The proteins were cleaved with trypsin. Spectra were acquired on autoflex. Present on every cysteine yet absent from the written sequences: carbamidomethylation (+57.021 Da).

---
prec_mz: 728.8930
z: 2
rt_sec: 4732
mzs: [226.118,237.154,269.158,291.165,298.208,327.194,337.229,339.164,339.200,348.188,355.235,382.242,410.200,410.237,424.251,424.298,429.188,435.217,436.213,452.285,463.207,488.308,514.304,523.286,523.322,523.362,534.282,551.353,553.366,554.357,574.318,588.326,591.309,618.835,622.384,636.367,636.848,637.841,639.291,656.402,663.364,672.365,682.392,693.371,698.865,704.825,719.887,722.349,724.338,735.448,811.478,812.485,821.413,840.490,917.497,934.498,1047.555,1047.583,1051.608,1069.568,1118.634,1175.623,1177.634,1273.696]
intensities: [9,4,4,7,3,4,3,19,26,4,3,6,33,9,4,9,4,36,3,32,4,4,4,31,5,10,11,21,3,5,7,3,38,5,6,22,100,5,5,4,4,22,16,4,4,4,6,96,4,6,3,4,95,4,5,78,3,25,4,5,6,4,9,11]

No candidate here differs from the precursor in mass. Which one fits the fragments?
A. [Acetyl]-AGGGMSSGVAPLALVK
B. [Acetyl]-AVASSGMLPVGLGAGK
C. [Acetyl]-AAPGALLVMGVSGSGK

Answer: C
Number of matched b and y ions: 1 for A, 1 for B and 19 for C.

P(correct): 99%
Fragment annotation: y(14)++ at 636.848; y(8) at 722.349; y(9) at 821.413; y(10) at 934.498; y(7) at 591.309; y(5) at 435.217; b(5) at 410.200; int PGALL at 452.285; b(6) at 523.286; int PGAL at 339.200; y(11) at 1047.583; y(15)++ at 672.365; b(7) at 636.367; int PGALLV at 551.353; b(4) at 339.164; y(6) at 534.282; int APG at 226.118; y(3) at 291.165; b(8) at 735.448; y(12) at 1118.634; p-H2O++ at 719.887; y(15)-H2O++ at 663.364; y(13) at 1175.623; y(4) at 348.188; y(13)++ at 588.326; int GALL at 355.235